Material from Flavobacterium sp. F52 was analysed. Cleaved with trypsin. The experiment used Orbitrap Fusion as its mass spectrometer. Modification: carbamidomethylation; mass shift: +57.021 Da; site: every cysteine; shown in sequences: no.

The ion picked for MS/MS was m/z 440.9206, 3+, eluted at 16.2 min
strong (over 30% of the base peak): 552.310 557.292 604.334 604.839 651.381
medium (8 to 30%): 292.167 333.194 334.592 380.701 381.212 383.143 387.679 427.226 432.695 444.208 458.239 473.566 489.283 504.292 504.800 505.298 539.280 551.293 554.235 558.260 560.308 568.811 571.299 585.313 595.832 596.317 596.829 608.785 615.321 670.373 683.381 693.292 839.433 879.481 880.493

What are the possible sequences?
LAEKDLVNYKK [secure, 99%]

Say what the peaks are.
444.208,internal AEKD
504.292,y8++
539.280,b5-H2O
552.310,y4
557.292,b5
560.308,y9-NH3++
568.811,y9++
595.832,y10-NH3++
604.334,y10++
651.381,y5
670.373,b6
879.481,y7

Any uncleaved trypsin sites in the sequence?
The number of missed sites is 2: after K4 and K10.